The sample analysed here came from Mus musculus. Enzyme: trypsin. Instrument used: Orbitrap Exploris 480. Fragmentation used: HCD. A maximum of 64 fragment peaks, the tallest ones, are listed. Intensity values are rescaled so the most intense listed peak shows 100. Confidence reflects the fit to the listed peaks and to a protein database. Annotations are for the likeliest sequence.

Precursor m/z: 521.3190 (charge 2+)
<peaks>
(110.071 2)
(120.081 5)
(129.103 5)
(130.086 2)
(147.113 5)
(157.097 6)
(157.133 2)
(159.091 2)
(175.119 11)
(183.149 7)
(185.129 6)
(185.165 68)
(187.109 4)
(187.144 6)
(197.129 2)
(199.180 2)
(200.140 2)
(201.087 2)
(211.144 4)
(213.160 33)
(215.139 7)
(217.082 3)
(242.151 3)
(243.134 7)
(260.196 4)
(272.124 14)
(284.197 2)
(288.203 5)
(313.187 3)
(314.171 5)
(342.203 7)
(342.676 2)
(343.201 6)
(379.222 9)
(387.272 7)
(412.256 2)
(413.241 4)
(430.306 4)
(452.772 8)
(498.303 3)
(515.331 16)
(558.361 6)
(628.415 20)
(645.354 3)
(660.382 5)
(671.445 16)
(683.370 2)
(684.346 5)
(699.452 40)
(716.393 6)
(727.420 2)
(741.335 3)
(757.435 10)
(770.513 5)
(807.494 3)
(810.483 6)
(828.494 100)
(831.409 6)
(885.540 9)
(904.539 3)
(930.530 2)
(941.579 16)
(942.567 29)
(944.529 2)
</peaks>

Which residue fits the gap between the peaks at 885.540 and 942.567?
The spacing of 57.027 matches glycine (G), whose residue mass is 57.021.

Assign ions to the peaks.
147.113: y1 +K; 260.196: y2 +L; 430.306: y4 +AV; 558.361: y5 +Q; 671.445: y6 +L; 770.513: y7 +V; 885.540: y8 +D; 942.567: y9 +G; 157.097: b2 +VG; 272.124: b3 +D; 683.370: b7; 130.086: y1-NH3; 129.103: a2

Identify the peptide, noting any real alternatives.
* VGDVLQAVLK [secure]
Apparently also in the isolation window: VLEALQVLR/2 at m/z 520.83, with 175.119: y1; 213.160: b2; 288.203: y2; 342.203: b3; 387.272: y3; 413.241: b4; 515.331: y4; 628.415: y5; 699.452: y6; 828.494: y7; 941.579: y8